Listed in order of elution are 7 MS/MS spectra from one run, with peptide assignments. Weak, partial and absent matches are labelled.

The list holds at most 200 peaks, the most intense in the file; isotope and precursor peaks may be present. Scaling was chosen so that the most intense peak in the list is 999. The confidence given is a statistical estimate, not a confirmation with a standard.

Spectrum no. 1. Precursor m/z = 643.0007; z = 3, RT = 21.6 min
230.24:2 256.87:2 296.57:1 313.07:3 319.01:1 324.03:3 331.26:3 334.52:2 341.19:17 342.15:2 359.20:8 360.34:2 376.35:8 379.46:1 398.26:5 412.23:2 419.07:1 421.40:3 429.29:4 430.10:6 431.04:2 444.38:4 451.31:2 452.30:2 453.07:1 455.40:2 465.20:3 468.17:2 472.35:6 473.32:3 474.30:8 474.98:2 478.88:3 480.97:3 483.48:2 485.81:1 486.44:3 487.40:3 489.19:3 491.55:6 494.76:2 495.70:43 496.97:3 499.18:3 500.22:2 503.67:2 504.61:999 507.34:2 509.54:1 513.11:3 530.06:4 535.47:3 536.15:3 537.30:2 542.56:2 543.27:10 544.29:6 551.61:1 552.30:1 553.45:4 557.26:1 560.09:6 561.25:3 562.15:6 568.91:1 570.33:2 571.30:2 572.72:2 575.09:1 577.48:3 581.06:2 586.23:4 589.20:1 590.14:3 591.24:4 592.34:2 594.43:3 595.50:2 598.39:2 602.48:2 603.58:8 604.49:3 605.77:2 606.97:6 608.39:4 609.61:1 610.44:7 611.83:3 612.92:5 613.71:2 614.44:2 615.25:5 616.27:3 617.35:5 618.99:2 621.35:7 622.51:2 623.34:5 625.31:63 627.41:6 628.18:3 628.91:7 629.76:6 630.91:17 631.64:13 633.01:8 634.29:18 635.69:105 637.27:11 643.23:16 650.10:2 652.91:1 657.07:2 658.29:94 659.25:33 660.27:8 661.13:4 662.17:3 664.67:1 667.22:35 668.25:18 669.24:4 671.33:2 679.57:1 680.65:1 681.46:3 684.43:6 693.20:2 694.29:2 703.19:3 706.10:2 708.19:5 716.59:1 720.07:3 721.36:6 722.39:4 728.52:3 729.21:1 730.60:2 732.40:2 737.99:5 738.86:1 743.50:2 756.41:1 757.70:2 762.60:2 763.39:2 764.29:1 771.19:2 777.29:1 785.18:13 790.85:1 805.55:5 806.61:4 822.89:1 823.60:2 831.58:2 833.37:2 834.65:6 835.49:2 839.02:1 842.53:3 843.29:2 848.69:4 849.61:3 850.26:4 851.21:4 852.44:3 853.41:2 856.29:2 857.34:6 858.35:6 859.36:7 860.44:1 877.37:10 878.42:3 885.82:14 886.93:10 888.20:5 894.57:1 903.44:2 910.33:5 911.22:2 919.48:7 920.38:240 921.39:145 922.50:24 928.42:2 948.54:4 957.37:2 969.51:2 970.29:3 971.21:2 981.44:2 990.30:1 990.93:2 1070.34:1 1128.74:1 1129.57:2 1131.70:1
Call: (+229.16)-ELAN(+0.98)FDPSRPGPPSGR, 85%
Formula: C81[13C]4H132N23[15N]O27; Protein's organism: Homo sapiens; Observed mass: 1925.980 Da
Annotated peaks: 504.61 [y10++], 635.69 [y12++], 658.29 [b4], 659.25 [b4 iso1], 667.22 [y7], 668.25 [y7 iso1], 920.38 [b6], 921.39 [b6 iso1]

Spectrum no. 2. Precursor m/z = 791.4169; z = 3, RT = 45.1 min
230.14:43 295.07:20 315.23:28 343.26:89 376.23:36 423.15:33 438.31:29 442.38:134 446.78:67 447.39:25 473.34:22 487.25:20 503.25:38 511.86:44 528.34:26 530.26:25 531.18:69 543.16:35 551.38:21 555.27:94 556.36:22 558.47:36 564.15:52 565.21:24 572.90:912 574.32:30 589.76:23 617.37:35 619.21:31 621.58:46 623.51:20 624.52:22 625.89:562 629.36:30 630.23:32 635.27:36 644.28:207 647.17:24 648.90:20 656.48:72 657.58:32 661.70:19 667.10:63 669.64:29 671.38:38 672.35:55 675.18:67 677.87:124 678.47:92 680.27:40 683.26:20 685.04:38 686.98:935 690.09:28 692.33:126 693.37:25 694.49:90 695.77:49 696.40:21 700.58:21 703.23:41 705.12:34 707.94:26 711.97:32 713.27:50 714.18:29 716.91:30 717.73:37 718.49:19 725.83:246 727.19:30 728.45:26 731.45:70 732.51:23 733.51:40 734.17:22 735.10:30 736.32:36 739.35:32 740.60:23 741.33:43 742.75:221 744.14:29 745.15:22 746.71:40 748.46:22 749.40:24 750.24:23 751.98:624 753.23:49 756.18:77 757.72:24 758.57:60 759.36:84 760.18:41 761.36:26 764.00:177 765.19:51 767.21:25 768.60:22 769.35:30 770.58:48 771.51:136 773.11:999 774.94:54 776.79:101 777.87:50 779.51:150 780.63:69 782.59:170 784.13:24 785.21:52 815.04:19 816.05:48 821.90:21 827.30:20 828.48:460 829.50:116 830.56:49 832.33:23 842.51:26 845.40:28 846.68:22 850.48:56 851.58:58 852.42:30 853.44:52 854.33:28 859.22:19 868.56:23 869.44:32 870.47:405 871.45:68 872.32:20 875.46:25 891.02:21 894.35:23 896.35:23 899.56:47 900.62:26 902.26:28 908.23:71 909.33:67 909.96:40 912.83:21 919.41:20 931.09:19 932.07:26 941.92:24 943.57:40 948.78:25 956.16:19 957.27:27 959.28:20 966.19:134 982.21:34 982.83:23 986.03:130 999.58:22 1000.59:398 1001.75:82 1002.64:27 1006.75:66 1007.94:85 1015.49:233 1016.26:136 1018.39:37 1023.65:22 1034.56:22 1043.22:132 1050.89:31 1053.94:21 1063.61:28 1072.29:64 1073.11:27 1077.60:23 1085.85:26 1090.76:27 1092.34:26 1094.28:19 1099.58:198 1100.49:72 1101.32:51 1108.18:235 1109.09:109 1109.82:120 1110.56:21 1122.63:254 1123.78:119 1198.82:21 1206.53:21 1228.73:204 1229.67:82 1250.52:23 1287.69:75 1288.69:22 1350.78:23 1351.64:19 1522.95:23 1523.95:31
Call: (+229.16)-IVITGDGDIDHDQALAQAIR with a sodium ion in place of a proton (+21.982 Da) (unlocalised), 90%
Protein's organism: Homo sapiens; Observed mass: 2371.229 Da
Annotated peaks: 343.26 [b1], 442.38 [b2], 487.25 [y4], 555.27 [b3], 556.36 [b3 iso1], 558.47 [y5], 572.90 [y16+++], 625.89 [b10++], 656.48 [b4], 657.58 [b4 iso1], 686.98 [y12++], 694.49 [b11++], 751.98 [b12++], 764.00 [y14-H2O++], 773.11 [y14++], 828.48 [b6], 829.50 [b6 iso1], 870.47 [y8], 871.45 [y8 iso1], 966.19 [y18++], 1000.59 [b8], 1001.75 [b8 iso1], 1007.94 [b17++], 1015.49 [y19++], 1043.22 [b18++], 1099.58 [b19++], 1122.63 [y10], 1123.78 [y10 iso1]

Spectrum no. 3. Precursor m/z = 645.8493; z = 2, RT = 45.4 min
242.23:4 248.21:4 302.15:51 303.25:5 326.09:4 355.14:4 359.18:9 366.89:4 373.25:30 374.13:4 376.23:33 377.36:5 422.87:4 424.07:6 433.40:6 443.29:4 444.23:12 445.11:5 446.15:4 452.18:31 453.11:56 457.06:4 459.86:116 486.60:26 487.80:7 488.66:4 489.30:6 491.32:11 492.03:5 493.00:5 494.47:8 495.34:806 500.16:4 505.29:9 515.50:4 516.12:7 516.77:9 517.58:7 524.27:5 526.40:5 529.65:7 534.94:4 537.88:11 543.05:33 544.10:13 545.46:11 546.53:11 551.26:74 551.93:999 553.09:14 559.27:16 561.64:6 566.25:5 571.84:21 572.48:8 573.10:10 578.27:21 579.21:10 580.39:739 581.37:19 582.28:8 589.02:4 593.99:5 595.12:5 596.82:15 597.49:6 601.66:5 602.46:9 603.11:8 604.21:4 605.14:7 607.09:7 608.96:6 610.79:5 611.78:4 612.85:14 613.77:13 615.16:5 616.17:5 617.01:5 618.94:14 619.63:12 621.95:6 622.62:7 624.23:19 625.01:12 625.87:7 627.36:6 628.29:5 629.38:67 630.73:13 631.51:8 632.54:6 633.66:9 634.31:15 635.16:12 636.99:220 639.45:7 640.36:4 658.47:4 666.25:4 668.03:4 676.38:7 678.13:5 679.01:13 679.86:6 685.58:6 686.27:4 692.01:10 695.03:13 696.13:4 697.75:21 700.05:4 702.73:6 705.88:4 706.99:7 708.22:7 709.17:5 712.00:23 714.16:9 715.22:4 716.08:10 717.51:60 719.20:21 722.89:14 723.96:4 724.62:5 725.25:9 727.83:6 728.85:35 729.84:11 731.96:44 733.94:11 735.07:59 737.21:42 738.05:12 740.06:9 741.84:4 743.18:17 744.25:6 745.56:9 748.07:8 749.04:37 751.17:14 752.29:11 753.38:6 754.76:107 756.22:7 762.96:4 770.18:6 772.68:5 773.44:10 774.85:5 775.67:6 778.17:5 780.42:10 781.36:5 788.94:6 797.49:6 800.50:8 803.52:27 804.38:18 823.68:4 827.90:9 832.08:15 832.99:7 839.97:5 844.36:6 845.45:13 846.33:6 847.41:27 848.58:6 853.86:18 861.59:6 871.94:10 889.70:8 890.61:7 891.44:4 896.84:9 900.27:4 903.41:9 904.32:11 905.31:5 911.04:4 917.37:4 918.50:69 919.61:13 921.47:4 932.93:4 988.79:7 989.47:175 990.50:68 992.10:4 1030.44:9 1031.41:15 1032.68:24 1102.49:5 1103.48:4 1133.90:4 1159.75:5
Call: (+229.16)-ESLC(+57.02)QAALGL, 85%
Formula: C52[13C]4H96N13[15N]O18S; Protein's organism: Homo sapiens; Observed mass: 1289.684 Da
Annotated peaks: 302.15 [y3], 373.25 [y4], 374.13 [y4 iso1], 636.99 [prec-H2O++], 719.20 [b4], 847.41 [b5], 848.58 [b5 iso1], 918.50 [b6], 919.61 [b6 iso1], 989.47 [b7], 990.50 [b7 iso1]

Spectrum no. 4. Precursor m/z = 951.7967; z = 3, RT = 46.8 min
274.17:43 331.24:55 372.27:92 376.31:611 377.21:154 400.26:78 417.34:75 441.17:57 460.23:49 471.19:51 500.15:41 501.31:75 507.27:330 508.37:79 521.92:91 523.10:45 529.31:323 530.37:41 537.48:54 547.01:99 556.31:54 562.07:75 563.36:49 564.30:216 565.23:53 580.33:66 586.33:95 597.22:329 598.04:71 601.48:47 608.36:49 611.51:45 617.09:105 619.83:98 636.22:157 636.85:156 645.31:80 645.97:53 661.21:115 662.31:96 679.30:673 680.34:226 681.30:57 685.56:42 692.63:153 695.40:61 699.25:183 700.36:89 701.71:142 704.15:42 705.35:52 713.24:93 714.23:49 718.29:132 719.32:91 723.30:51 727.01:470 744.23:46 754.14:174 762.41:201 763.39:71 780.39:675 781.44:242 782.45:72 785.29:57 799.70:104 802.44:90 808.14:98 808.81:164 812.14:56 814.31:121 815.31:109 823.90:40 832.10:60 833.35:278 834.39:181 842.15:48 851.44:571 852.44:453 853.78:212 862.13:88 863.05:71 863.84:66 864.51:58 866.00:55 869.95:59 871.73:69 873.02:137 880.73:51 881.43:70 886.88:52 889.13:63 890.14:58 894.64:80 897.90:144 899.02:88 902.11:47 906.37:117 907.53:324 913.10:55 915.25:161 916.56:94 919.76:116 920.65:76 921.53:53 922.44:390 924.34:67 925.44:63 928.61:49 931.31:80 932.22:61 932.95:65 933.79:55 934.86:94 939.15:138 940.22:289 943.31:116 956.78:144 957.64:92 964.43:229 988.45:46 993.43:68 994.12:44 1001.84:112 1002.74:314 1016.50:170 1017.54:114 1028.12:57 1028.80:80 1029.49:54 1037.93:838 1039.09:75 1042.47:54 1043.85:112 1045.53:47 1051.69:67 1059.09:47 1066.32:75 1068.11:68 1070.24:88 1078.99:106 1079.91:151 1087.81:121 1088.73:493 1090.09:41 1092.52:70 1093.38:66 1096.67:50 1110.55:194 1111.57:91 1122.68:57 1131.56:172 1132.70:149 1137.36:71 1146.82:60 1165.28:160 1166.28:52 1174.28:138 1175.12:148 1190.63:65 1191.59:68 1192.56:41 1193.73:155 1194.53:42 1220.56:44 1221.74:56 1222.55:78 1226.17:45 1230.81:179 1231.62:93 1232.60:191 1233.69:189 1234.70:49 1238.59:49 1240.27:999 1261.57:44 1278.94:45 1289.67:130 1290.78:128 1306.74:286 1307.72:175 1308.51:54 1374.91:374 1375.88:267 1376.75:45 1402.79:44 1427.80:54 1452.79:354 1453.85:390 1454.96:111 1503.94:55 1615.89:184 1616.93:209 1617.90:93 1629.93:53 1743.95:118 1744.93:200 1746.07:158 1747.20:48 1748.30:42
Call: (+229.16)-IQDLDTTDTGYYQC(+57.02)VATN(+0.98)GMK(+229.16), 99%
Formula: C116[13C]8H195N27[15N]2O43S2; Protein's organism: Homo sapiens; Observed mass: 2852.368 Da
Annotated peaks: 376.31 [y1], 377.21 [y1 iso1], 507.27 [y2], 508.37 [y2 iso1], 564.30 [y3], 565.23 [y3 iso1], 586.33 [b3], 619.83 [y9++], 645.31 [b10++], 679.30 [y4], 680.34 [y4 iso1], 727.01 [b11++], 762.41 [y5-H2O], 780.39 [y5], 781.44 [y5 iso1], 851.44 [y6], 862.13 [y13++], 1016.50 [b7], 1017.54 [b7 iso1], 1037.93 [b16++], 1078.99 [b17-H2O++], 1092.52 [y8-H2O], 1110.55 [y8], 1111.57 [y8 iso1], 1131.56 [b8], 1132.70 [b8 iso1], 1174.28 [b19++], 1220.56 [y9-H2O], 1232.60 [b9], 1238.59 [y9], 1289.67 [b10], 1290.78 [b10 iso1], 1452.79 [b11], 1453.85 [b11 iso1], 1615.89 [b12], 1616.93 [b12 iso1], 1743.95 [b13]

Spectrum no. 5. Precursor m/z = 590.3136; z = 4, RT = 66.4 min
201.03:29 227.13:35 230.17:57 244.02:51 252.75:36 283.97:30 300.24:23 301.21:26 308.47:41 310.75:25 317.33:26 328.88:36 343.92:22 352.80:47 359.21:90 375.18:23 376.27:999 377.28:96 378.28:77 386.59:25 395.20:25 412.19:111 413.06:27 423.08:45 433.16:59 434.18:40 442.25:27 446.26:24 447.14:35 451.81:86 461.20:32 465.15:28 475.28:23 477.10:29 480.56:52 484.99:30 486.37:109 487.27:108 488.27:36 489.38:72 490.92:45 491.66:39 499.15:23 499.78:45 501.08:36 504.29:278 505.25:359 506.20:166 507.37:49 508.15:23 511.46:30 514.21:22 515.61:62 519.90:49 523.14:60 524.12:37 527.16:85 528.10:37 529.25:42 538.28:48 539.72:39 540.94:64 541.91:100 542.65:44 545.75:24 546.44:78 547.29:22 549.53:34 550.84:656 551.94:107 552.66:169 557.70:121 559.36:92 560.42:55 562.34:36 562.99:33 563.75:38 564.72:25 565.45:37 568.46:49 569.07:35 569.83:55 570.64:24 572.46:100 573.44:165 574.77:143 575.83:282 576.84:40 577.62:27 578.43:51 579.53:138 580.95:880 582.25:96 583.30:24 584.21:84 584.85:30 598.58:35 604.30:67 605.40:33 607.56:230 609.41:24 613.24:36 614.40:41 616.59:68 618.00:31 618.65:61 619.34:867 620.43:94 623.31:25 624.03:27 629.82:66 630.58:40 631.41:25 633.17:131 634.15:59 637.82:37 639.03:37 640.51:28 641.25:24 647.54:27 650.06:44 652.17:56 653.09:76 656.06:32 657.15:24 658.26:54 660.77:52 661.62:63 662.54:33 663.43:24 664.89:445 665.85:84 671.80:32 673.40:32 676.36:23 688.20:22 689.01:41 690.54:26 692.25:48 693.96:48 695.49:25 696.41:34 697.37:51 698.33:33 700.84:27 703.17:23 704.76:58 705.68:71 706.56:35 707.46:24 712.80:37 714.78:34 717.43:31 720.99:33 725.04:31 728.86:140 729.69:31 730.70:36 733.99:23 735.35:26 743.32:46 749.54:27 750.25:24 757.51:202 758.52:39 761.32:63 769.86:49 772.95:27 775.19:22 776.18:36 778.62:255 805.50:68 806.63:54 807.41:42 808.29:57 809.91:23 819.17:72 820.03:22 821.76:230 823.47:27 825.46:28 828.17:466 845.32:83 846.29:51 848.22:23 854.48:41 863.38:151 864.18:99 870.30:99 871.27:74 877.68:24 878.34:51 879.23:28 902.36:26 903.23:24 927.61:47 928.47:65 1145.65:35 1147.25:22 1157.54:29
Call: no confident match
Observed mass: 2357.225 Da

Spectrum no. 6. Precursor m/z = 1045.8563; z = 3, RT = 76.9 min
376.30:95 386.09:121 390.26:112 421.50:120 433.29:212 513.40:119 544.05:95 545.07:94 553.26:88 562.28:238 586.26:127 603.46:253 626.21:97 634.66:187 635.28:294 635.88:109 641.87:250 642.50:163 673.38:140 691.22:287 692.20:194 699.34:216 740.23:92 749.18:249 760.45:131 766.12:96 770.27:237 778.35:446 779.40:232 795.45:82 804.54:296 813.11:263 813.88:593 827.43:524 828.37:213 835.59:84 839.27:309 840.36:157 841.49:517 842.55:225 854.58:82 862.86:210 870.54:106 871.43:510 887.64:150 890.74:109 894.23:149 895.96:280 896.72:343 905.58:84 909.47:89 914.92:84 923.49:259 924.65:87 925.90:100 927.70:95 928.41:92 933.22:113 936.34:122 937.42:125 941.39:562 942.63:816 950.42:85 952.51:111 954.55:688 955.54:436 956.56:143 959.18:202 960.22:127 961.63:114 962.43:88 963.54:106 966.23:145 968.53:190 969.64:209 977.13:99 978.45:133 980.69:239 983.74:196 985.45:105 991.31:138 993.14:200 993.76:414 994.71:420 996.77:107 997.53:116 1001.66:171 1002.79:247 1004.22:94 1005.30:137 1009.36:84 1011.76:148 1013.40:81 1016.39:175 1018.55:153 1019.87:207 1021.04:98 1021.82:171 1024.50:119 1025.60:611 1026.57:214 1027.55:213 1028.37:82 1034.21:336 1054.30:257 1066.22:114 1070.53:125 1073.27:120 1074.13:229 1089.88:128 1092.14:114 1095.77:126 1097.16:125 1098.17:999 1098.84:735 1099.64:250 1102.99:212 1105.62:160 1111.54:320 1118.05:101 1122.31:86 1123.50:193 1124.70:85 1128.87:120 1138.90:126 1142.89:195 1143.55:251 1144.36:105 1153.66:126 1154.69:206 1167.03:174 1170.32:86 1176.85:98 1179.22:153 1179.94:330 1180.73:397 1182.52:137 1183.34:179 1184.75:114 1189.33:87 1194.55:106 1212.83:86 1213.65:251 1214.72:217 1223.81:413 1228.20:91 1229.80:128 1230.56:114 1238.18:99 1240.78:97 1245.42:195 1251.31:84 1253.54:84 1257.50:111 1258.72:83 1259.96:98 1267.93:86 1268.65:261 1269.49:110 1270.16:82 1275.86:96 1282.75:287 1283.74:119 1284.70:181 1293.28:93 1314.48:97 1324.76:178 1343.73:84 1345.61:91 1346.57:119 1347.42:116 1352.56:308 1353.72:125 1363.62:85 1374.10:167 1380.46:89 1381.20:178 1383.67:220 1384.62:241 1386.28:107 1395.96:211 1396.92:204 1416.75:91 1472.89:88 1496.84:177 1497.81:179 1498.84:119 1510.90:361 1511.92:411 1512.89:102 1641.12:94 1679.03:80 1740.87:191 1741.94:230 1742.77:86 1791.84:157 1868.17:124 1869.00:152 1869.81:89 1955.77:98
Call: (+229.16)-VEQIAAIAQELNELDYYDSHNVNTR at M+1, 50%; (+229.16)-VEQIAAIAQELN(+0.98)ELDYYDSHNVNTR, 35%
Protein's organism: Homo sapiens; Observed mass: 3134.547 Da (M+1 peak)
Annotated peaks (best match): 390.26 [y3], 586.26 [b3 or y5-NH3], 699.34 [b4], 827.43 [y7], 828.37 [y7 iso1], 841.49 [b6], 842.55 [b6 iso1], 870.54 [y14++], 942.63 [y8], 954.55 [b7], 955.54 [b7 iso1], 1025.60 [b8], 1026.57 [b8 iso1], 1097.16 [b17++], 1153.66 [b9], 1154.69 [b18++], 1183.34 [y20++], 1268.65 [y10], 1269.49 [y10 iso1], 1282.75 [b10], 1283.74 [b10 iso1], 1383.67 [y11]

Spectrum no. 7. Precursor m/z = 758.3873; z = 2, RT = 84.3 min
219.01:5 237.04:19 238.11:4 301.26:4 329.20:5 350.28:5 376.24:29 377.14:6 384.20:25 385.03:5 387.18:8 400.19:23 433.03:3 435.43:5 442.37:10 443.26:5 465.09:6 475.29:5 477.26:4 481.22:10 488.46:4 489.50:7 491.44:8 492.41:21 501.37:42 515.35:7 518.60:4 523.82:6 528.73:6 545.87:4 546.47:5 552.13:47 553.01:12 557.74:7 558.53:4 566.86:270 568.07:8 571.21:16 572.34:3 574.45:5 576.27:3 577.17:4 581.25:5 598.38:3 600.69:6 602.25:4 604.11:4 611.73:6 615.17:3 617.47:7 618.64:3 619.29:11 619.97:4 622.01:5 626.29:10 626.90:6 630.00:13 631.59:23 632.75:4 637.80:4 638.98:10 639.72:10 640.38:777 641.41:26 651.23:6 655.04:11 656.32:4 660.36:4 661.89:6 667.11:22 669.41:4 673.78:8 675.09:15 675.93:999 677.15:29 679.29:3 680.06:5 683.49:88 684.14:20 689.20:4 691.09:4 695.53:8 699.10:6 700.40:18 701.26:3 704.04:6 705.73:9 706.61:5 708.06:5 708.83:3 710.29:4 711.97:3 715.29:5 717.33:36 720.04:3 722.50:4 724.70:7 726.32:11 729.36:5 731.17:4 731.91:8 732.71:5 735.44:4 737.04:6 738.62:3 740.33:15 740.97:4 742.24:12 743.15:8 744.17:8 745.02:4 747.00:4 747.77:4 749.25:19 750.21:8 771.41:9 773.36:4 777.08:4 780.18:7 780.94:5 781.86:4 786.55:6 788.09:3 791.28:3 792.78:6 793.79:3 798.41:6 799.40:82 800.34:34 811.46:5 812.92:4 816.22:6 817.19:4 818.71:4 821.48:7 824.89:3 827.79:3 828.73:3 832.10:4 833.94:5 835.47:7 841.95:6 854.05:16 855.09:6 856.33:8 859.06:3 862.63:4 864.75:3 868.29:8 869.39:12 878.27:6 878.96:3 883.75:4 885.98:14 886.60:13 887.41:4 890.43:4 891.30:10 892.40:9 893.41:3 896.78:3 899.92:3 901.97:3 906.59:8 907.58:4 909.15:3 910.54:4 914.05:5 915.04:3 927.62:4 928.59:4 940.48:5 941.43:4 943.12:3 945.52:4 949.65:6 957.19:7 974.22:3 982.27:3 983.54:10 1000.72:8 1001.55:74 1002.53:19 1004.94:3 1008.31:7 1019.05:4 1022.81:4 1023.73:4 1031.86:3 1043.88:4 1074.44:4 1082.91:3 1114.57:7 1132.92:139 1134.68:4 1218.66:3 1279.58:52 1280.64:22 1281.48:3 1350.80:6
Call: (+229.16)-VIEEVSDMFAF, 90%
Formula: C67[13C]4H107N12[15N]O21S; Protein's organism: Homo sapiens; Observed mass: 1514.760 Da
Annotated peaks: 384.20 [y3], 385.03 [y3 iso1], 683.49 [b4-NH3], 717.33 [y6], 799.40 [b5], 800.34 [b5 iso1], 1001.55 [b7], 1002.53 [b7 iso1], 1132.92 [b8], 1279.58 [b9], 1280.64 [b9 iso1]

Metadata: Sample from Homo sapiens. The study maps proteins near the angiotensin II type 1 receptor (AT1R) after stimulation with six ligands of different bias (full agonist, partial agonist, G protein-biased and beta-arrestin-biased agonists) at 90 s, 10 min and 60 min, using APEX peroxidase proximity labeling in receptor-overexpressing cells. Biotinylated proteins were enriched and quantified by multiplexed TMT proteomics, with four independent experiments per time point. Experimental condition: material: cells (streptavidin-enriched proximity-labeled proteins); genotype: doxycycline-inducible AT1R-APEX overexpression; extract: biotin-streptavidin enrichment; method: TMT multiplexed labeling, Orbitrap. Digestion was done with trypsin. Acquired with CID fragmentation. Fragment m/z values are accurate only to about 0.5.